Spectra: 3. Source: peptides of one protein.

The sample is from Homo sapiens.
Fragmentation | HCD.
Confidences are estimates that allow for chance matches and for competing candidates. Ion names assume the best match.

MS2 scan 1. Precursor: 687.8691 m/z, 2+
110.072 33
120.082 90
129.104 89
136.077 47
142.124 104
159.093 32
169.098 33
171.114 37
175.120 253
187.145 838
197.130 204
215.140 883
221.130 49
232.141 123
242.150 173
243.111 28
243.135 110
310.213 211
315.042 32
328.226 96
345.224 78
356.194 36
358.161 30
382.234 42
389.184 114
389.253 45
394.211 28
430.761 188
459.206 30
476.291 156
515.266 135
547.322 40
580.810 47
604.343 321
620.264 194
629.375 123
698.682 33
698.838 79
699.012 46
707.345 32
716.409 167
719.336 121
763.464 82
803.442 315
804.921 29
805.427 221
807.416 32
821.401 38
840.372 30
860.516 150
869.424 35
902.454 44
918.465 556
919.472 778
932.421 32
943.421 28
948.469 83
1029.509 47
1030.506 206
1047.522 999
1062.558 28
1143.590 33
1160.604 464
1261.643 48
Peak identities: y1 175.120; y2 232.141; y3 345.224; y6 629.375; y7 716.409; y8 803.442; y9 918.465; y10 1047.522; y11 1160.604; y11^2+ 580.810; y12 1261.643; b2 215.140; b3 328.226; b10 1030.506; b11 1143.590; y10-H2O 1029.509; b2-H2O 197.130; b3-H2O 310.213; a2 187.145; LG internal 171.114; LE internal 243.135; LED internal 358.161
Best hit: ITLEDSSGNLLGR
Confidence in the match: near certain

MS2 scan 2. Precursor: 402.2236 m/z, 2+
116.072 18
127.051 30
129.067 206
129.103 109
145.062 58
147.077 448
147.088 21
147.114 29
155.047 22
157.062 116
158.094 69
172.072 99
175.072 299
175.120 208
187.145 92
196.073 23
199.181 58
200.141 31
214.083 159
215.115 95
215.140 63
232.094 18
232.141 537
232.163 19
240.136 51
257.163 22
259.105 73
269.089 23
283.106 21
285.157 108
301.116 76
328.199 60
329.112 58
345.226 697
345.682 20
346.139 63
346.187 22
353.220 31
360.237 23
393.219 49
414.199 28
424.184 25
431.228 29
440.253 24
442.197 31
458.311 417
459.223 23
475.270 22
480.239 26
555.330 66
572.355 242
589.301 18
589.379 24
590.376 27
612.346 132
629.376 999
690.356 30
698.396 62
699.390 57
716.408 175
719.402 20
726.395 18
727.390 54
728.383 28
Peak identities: y1 175.120; y2 232.141; y3 345.226; y4 458.311; y5 572.355; y6 629.376; y7 716.408; b2 175.072; b3 232.094; b4 346.139; b5 459.223; y1-NH3 158.094; y2-NH3 215.115; y3-NH3 328.199; y5-NH3 555.330; y6-NH3 612.346; y7-H2O 698.396; b2-H2O 157.062; b3-H2O 214.083; b4-NH3 329.112; b5-NH3 442.197; a2 147.077; a5 431.228; parent-H2O^2+ 393.219; SG-H2O internal 127.051; SG internal 145.062; GN internal 172.072; SGN internal 259.105; GNL internal 285.157
Best hit: SSGNLLGR
Confidence in the match: near certain

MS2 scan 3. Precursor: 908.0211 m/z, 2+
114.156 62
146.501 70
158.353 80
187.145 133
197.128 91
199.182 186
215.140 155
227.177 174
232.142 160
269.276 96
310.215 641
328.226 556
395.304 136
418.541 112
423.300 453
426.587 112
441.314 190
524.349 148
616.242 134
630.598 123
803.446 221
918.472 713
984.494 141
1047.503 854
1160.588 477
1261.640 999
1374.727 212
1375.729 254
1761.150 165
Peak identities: y2 232.142; y8 803.446; y9 918.472; y10 1047.503; y11 1160.588; y12 1261.640; y13 1374.727; b2 227.177; b3 328.226; b4 441.314; b3-H2O 310.215; b4-H2O 423.300; a2 199.182; LT-CO internal 187.145; LT-H2O internal 197.128; LT internal 215.140; y13 M+1 1375.729
Best hit: ILTIITLEDSSGNLLGR
Confidence in the match: near certain

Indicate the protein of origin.
Cellular tumor antigen p53 (TP53, P04637).

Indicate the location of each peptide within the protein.
ILTIITLEDSSGNLLGR (251-267), ITLEDSSGNLLGR (255-267), SSGNLLGR (260-267).

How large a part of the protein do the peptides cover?
17 of 393 residues (4%).